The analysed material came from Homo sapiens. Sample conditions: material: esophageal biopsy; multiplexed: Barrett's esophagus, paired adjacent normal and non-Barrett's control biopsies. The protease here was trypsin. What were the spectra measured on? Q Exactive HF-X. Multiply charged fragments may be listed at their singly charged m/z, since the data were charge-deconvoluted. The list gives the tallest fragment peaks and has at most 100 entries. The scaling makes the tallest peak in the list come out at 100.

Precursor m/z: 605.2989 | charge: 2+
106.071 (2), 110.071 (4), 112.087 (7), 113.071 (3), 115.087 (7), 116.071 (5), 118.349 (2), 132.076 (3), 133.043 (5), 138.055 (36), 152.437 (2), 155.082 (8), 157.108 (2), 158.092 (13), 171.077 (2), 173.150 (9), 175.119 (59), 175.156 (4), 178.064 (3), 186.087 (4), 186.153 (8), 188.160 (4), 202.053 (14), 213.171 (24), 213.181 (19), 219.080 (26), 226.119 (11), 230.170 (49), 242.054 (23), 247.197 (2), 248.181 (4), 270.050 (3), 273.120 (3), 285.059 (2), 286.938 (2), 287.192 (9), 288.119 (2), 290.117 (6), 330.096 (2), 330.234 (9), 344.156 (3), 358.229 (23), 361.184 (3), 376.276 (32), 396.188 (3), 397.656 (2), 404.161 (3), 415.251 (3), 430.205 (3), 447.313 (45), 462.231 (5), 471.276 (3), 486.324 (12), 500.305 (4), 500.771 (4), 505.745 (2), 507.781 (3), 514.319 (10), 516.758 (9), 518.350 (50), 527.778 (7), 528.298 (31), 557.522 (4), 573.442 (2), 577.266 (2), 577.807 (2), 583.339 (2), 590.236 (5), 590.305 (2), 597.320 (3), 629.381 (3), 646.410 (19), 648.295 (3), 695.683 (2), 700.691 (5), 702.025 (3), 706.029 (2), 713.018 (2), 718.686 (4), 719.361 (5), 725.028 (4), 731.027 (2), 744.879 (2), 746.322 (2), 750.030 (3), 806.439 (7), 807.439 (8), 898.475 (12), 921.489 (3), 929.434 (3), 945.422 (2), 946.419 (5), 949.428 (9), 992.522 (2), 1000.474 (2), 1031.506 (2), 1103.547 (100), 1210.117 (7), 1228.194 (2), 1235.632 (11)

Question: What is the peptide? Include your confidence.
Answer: {"AM[Oxidation]ANC[Carbamidomethyl]QAAK[TMT6plex]": "99%"}

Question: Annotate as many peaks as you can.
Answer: 376.276 y1, 447.313 y2, 518.350 y3, 646.410 y4, 806.439 y5, 219.080 b2, 290.117 b3, 404.161 b4, 629.381 y4-17, 155.082 b2-64, 226.119 b3-64, 133.043 imm. C(cam), 230.170 tag ion

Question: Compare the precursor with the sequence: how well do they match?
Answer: m/z (calc) = 605.2995; error = -1.0 ppm.

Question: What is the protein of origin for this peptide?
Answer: Fructose-bisphosphate aldolase B (ALDOB, P05062), residues 332 to 340.